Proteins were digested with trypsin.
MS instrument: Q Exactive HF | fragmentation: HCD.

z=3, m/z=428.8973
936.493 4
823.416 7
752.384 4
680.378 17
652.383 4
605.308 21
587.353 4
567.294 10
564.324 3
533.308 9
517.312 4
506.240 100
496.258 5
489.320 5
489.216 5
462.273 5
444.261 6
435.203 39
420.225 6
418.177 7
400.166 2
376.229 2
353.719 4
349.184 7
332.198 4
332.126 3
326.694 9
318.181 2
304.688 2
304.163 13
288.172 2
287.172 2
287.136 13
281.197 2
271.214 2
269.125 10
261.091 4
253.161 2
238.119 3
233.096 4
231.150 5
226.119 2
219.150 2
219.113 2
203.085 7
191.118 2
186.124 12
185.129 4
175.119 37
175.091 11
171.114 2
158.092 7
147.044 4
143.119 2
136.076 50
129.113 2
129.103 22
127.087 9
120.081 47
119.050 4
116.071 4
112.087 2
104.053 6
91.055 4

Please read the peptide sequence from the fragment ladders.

The precursor ion (m/z 428.8973, charge 3+) has a neutral mass of 1283.670 Da.

y ions: C-terminus first, starting mass water plus a proton (19.018):
y1 175.119: +156.101 = R
y2 304.163: +129.044 = E
y3 435.203: +131.040 = M
y4 506.240: +71.037 = A
y5 605.308: +99.068 = V
y6 752.384: +147.076 = F
y7 823.416: +71.032 = A
y8 936.493: +113.077 = L/I
Going from the last y ion to the whole peptide (MH+): 348.18 = an open gap

Reading the b ions from the N-terminus, with a proton (1.007) as the start:
b? 349.184: +348.177 = an open gap
b? 462.273: +113.089 = L/I
b? 533.308: +71.035 = A
b? 680.378: +147.070 = F

Result: [348.177 Da]LAFVAMER, incomplete where a mass is shown. I and L are not distinguished.

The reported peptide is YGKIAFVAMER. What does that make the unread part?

- YGK: calculated 348.180, observed 348.177
Whole peptide: calculated 1283.670 Da, measured 1283.670.

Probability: 0.99
Interpreted peaks: 175.119 [y1], 304.163 [y2], 435.203 [y3], 506.240 [y4], 605.308 [y5], 752.384 [y6], 823.416 [y7], 936.493 [y8], 349.184 [b3], 462.273 [b4], 533.308 [b5], 680.378 [b6], 158.092 [y1-NH3], 287.136 [y2-NH3], 418.177 [y3-NH3], 489.216 [y4-NH3], 203.085 [b2-H2O], 444.261 [b4-H2O], 652.383 [a6], 143.119 [internal VA-CO], 171.114 [internal VA], 185.129 [internal IA], 186.124 [internal GK], 191.118 [internal AF-CO], 219.113 [internal AF], 233.096 [internal ME-CO], 261.091 [internal ME], 318.181 [internal AFV], 332.126 [internal AME], 332.198 [internal IAF], 104.053 [imm. M], 112.087 [imm. R-NH3], 120.081 [imm. F], 129.113 [imm. R], 136.076 [imm. Y]